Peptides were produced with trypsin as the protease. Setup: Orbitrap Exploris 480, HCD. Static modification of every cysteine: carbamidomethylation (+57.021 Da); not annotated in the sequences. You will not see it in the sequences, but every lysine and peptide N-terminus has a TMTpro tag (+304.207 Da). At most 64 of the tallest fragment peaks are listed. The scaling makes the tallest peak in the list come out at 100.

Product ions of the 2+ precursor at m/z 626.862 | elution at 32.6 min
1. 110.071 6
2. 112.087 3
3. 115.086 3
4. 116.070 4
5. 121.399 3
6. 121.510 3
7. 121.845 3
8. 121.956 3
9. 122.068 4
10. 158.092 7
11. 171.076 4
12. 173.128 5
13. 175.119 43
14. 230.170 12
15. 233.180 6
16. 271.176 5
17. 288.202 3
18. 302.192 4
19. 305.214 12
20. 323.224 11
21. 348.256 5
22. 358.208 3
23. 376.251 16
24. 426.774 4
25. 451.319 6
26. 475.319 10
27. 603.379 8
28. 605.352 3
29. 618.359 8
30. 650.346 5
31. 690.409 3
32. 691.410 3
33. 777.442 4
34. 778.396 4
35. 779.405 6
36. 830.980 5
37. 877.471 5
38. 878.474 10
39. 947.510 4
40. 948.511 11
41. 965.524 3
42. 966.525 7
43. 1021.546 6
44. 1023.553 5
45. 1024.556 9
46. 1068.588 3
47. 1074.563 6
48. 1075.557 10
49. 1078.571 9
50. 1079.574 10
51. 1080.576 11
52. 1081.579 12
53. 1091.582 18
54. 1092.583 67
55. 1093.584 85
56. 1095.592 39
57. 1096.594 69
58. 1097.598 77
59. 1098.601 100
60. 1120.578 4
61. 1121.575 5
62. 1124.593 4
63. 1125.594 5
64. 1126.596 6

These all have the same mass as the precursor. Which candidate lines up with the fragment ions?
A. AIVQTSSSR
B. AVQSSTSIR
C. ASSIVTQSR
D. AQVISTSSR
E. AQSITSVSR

Option B. A count of matched b and y ions gives 3 for A, 10 for B, 3 for C, 5 for D and 3 for E.

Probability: 0.99
Interpreted peaks: 112.087 = immonium R-17; 158.092 = y1-17; 175.119 = y1; 271.176 = y2-17; 288.202 = y2; 305.214 = cleaved tag; 348.256 = a1; 358.208 = y3-17; 376.251 = b1; 475.319 = b2; 603.379 = b3; 650.346 = y6; 690.409 = b4; 777.442 = b5; 877.471 = y8; 947.510 = b7-18; 965.524 = b7